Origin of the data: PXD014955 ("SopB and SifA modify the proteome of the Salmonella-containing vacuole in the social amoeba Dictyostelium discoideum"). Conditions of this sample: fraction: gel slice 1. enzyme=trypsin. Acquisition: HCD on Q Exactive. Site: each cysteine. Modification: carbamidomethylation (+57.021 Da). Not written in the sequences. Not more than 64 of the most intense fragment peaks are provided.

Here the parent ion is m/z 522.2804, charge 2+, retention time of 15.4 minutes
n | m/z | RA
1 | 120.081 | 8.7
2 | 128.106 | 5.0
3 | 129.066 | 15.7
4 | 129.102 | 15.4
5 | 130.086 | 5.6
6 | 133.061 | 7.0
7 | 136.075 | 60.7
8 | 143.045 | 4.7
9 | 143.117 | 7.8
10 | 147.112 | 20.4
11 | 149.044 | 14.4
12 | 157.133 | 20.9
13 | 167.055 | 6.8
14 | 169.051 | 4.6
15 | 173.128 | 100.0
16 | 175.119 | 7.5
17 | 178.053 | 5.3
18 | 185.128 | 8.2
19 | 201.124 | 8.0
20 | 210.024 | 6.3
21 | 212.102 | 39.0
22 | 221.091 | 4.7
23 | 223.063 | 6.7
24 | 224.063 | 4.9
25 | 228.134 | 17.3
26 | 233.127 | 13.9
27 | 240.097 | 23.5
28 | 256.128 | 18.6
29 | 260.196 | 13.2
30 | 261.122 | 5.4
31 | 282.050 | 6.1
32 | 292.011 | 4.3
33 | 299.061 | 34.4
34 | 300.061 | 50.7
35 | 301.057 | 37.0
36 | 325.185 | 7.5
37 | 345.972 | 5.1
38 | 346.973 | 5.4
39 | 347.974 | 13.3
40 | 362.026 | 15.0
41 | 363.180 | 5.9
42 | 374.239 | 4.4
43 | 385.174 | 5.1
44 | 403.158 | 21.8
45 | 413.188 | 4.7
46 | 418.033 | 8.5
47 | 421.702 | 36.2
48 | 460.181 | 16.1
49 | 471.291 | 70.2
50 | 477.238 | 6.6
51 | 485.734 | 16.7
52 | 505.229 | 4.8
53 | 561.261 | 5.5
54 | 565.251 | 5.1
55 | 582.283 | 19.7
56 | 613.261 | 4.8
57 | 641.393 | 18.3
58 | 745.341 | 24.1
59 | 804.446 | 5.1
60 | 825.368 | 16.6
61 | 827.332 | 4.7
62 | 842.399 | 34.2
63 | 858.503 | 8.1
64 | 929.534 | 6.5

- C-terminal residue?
  The residue is lysine (K).

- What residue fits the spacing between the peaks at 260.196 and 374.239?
  Observed 114.043, residue mass 114.043, matched to asparagine (N).

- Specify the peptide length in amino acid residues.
  Length: 9 residues.

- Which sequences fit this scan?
  1. [-17.0265]-QQYGLPNIK (0.99)

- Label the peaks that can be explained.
  y1-18 = 129.102; y1-17 = 130.086; imm. Y = 136.075; y1 = 147.112; a2 = 212.102; b2 = 240.097; y2 = 260.196; int. LPN = 325.185; y3 = 374.239; b3 = 403.158; b4 = 460.181; y4 = 471.291; y6 = 641.393

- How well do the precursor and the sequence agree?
  With a calculated m/z of 522.2796, the error comes to +1.4 ppm.

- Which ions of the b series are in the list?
  b2, b3 and b4.